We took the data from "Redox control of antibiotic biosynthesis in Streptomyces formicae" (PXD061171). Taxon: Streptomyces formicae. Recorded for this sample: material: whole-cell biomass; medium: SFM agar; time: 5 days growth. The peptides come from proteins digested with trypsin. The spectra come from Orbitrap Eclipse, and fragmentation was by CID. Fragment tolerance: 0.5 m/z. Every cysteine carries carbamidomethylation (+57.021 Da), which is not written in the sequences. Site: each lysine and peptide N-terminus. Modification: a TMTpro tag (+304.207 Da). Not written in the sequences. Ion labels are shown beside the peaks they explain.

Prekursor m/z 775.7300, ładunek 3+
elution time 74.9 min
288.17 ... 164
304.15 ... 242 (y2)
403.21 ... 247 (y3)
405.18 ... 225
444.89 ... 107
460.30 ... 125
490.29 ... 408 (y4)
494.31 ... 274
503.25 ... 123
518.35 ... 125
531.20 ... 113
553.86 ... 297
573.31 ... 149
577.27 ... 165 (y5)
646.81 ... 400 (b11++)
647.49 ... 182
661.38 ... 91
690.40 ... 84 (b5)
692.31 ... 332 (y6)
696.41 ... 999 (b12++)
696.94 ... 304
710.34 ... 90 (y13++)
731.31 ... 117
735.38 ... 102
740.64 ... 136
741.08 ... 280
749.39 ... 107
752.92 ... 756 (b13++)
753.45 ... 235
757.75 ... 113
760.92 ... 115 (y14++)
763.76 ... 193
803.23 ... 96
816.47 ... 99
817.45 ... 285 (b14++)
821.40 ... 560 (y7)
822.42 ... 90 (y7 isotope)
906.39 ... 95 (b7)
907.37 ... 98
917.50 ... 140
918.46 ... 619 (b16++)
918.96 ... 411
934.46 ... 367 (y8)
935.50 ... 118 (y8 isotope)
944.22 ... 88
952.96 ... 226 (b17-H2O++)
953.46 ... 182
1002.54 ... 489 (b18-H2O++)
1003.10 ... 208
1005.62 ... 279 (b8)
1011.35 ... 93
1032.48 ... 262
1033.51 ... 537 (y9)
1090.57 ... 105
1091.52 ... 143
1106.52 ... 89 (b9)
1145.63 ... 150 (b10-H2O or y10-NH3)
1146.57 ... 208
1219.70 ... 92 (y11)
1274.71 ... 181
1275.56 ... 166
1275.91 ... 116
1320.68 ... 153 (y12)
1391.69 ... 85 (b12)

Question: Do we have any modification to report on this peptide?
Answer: None to report.

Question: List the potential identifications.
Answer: SAGAVDTVTGEVLEDSSVER (confidence 99%)

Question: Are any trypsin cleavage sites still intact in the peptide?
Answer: Missed sites: 0.

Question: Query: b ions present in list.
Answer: b5, b7, b8, b9, b11, b12, b13, b14 and b16.